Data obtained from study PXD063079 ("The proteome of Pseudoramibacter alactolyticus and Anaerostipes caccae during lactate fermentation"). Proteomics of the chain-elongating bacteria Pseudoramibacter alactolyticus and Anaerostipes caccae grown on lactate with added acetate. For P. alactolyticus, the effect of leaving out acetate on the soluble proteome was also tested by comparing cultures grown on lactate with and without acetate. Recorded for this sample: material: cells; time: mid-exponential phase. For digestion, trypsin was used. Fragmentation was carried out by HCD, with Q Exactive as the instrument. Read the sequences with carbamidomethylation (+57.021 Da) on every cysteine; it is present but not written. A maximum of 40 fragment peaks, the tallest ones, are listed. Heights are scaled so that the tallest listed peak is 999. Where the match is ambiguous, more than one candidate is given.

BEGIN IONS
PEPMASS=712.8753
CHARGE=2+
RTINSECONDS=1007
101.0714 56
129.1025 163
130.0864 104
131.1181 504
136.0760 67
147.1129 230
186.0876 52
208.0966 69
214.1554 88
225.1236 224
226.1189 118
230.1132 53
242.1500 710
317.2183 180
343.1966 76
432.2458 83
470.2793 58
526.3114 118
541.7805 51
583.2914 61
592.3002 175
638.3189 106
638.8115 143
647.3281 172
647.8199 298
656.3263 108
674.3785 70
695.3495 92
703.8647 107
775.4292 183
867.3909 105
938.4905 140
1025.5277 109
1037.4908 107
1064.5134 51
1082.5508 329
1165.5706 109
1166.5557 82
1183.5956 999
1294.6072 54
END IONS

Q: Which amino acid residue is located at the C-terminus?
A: Lysine (K)

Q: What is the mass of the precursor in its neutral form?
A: 1423.736 Da = 2 × (m/z − 1.00728).

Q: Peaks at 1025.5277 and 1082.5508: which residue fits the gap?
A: gap=57.0231; residue=glycine (G); residue mass=57.0215

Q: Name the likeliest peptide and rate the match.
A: IQTGSYTNKDGIK (prob. 99%)

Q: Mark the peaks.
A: 101.0714 is imm Q, 129.1025 is y1-H2O, 130.0864 is y1-NH3, 136.0760 is imm Y, 147.1129 is y1, 214.1554 is a2, 225.1236 is b2-NH3, 230.1132 is QT internal, 242.1500 is b2, 317.2183 is y3, 343.1966 is b3, 432.2458 is y4, 541.7805 is y10(2+), 583.2914 is y11-H2O(2+), 592.3002 is y11(2+), 647.3281 is y12-H2O(2+), 647.8199 is y12-NH3(2+), 656.3263 is y12(2+), 674.3785 is y6, 703.8647 is parent-H2O(2+), 775.4292 is y7, 938.4905 is y8, 1025.5277 is y9, 1082.5508 is y10, 1166.5557 is y11-NH3, 1183.5956 is y11

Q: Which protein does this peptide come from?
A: Single-stranded DNA-binding protein (ANACAC_02159, B0MFR0, Anaerostipes caccae), residues 77 to 89.